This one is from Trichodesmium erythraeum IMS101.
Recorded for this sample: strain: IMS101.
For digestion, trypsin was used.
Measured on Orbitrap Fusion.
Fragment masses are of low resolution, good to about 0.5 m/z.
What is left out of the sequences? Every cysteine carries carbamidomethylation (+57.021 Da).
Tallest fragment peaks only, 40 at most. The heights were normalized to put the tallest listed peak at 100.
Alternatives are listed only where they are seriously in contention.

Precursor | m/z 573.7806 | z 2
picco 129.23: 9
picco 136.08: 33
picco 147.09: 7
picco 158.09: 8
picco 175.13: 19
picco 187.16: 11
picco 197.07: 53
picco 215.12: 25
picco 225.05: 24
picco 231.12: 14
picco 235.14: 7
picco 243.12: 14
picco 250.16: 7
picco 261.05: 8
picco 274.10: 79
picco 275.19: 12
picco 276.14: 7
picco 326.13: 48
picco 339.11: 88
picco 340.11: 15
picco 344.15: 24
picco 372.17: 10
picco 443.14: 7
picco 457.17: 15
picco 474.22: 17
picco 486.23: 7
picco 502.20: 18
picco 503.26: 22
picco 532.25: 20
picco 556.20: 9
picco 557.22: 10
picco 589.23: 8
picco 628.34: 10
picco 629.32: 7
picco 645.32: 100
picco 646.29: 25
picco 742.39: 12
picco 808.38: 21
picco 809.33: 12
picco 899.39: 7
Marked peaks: 175.13 -> y1, 274.10 -> y2, 503.26 -> y4, 645.32 -> y6, 808.38 -> y7, 225.05 -> b2, 339.11 -> b3, 502.20 -> b4, 158.09 -> y1-NH3, 372.17 -> y3-NH3, 486.23 -> y4-NH3, 557.22 -> y5-NH3, 628.34 -> y6-NH3, 556.20 -> b5-NH3, 197.07 -> a2, 474.22 -> a4, 136.08 -> immonium Y, 646.29 -> y6 isotope, 809.33 -> y7 isotope
Match: [-17.0265]-QLNYAANDVR, probability 99%
Mods: cyclisation to pyroglutamate on the N-terminus
Mass error: +0.1 ppm
Intensity explained: 67%
Source protein: 3'-5' exonuclease (Tery_1621, Q115C4)
Precursor neutral mass: 1145.547 Da
Residues the ladder does not order: Q1-L2, N7-D8